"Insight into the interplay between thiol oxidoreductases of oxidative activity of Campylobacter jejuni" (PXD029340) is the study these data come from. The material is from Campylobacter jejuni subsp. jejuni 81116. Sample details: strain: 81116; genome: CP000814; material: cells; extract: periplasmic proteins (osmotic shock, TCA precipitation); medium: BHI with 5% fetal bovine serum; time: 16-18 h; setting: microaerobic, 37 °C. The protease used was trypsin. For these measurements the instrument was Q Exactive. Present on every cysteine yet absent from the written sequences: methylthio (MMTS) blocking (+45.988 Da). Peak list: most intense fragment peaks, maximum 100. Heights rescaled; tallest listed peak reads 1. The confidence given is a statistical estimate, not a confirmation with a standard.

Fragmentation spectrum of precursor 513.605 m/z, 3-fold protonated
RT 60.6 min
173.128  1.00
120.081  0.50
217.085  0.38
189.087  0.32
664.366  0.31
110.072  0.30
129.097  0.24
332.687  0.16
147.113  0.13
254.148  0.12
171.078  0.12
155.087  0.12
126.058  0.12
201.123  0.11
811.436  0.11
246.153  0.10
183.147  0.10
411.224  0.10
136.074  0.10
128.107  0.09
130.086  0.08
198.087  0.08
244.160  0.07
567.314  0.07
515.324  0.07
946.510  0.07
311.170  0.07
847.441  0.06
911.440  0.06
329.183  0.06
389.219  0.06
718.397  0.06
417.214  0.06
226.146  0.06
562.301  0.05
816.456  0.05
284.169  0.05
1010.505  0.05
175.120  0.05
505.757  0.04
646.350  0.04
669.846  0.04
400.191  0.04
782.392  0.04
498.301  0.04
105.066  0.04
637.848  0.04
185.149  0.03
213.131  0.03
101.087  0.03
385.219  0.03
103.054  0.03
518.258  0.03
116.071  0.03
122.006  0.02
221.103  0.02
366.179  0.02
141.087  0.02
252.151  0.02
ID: SINTLVEHM[Oxidation]LTHK (prob. 99%)
Modified residues: oxidation on M9
Elemental formula: C66H111N19O21S
Theoretical neutral mass: 1537.7923 Da
Backbone bonds with an ion: 9 of 12
From protein: Bacterial non-heme ferritin (ftn, Q46106)
Protein positions: 100-112
Taxon: Campylobacter jejuni
Residues whose order the peaks leave open: S1-I2, N3-T4, H8-M9
Ion assignments:
147.113	y1
284.169	y2
385.219	y3
498.301	y4
782.392	y6
911.440	y7
1010.505	y8
505.757	y8^2
562.301	y9^2
669.846	y11^2
201.123	b2
130.086	y1-NH3
718.397	y6-CH4SO
847.441	y7-CH4SO
946.510	y8-CH4SO
637.848	y11-CH4SO^2
173.128	a2
311.170	int(INT-H2O)
329.183	int(INT)
366.179	int(VEH)
110.072	immonium H